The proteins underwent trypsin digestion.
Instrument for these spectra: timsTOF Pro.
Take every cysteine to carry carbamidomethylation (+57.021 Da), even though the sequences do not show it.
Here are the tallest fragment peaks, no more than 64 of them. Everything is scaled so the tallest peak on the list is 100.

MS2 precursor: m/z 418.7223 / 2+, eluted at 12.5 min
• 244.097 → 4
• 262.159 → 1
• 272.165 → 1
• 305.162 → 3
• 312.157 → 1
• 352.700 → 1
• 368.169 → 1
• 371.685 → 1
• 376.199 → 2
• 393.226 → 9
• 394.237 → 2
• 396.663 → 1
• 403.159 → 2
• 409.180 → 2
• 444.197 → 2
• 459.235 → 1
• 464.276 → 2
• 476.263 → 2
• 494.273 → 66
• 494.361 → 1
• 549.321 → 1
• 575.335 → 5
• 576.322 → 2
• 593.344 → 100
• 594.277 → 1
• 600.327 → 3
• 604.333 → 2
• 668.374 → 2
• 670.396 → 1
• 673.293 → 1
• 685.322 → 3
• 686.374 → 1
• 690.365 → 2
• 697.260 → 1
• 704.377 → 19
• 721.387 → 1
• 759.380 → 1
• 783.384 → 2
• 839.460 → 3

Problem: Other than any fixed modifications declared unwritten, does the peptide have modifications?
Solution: None to report.

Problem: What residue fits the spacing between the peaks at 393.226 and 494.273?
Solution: The gap is 101.047, which matches threonine (T), residue mass 101.048.

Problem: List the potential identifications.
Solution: {"DQVTAFR": "90%"}

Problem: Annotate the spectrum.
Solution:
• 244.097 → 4 b2
• 262.159 → 1 unknown
• 272.165 → 1 unknown
• 305.162 → 3 y2-NH3
• 312.157 → 1 unknown
• 352.700 → 1 unknown
• 368.169 → 1 unknown
• 371.685 → 1 unknown
• 376.199 → 2 y3-NH3
• 393.226 → 9 y3
• 394.237 → 2 unknown
• 396.663 → 1 unknown
• 403.159 → 2 unknown
• 409.180 → 2 unknown
• 444.197 → 2 unknown
• 459.235 → 1 unknown
• 464.276 → 2 unknown
• 476.263 → 2 y4-H2O
• 494.273 → 66 y4
• 494.361 → 1 unknown
• 549.321 → 1 unknown
• 575.335 → 5 y5-H2O
• 576.322 → 2 y5-NH3
• 593.344 → 100 y5
• 594.277 → 1 unknown
• 600.327 → 3 unknown
• 604.333 → 2 unknown
• 668.374 → 2 unknown
• 670.396 → 1 unknown
• 673.293 → 1 unknown
• 685.322 → 3 unknown
• 686.374 → 1 unknown
• 690.365 → 2 unknown
• 697.260 → 1 unknown
• 704.377 → 19 y6-NH3
• 721.387 → 1 unknown
• 759.380 → 1 unknown
• 783.384 → 2 unknown
• 839.460 → 3 unknown